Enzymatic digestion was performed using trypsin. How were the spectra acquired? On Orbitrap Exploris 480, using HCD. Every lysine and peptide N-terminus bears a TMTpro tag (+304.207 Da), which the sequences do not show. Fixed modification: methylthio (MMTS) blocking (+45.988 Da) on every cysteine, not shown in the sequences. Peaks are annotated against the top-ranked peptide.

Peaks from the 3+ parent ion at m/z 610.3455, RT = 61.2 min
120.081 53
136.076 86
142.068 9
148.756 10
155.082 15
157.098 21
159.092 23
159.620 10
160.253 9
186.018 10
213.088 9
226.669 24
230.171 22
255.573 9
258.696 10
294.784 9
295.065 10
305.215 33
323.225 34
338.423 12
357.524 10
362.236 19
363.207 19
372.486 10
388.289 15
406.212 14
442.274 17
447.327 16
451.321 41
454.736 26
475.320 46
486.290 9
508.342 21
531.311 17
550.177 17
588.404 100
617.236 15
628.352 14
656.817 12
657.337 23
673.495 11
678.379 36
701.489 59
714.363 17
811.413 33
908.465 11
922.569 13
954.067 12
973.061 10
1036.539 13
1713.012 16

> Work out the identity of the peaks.
451.32 -> y1 | 508.34 -> y2 | 657.34 -> y3 | 714.36 -> y4 | 811.41 -> y5 | 406.21 -> y5++ | 908.47 -> y6 | 454.74 -> y6++ | 362.24 -> b1 | 475.32 -> b2 | 588.40 -> b3 | 701.49 -> b4 | 447.33 -> a2 | 673.50 -> a4 | 155.08 -> int. GP | 136.08 -> immonium Y | 305.22 -> cleaved tag

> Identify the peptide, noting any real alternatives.
GILLYGPPGCGK [near certain, 99%]

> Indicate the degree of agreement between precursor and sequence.
The m/z should be 610.3485 in theory, so the error is -4.9 ppm.

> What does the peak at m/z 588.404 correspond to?
The peak at m/z 588.404 is the ion b3, which here means the first 3 residues (GIL), charge 1+.

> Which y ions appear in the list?
y1, y2, y3, y4, y5 and y6.

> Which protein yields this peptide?
Vesicle-fusing ATPase (NSF, P46459), residues 255 to 266.